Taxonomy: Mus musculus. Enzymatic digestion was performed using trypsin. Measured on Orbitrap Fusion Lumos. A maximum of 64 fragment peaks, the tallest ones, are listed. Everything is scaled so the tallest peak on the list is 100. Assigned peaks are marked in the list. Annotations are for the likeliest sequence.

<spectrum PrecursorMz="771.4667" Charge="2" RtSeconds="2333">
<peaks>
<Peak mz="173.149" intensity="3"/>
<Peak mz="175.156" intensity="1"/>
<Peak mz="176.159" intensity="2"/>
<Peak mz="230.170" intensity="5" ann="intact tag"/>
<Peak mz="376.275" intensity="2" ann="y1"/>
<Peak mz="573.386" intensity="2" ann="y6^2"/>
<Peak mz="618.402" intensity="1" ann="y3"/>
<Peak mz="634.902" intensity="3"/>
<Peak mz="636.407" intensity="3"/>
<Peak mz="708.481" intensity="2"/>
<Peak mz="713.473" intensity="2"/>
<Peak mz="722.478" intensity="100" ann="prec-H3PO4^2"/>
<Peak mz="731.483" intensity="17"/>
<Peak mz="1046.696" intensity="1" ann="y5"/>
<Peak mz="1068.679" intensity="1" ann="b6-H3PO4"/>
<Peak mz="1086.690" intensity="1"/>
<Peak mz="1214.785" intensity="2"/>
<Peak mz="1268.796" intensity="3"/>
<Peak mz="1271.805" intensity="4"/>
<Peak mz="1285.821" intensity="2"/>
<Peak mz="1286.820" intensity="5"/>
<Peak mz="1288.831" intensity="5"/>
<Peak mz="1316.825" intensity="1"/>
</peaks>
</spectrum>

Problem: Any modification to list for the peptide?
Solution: Yes, the peptide bears a TMT 6/10/11-plex tag on the N-terminus, phosphorylation on S1, a TMT 6/10/11-plex tag on K4 and a TMT 6/10/11-plex tag on K7.

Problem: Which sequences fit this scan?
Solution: [TMT6plex]-S[Phospho]VAK[TMT6plex]LEK[TMT6plex] [99%]

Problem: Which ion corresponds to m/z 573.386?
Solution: The ion observed at m/z 573.386 is y6^2. It represents the last 6 residues (VAKLEK), charge 2+.

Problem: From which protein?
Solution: Tropomyosin beta chain (Tpm2, P58774), residues 245 to 251 (other genes whose proteins hold it: 2).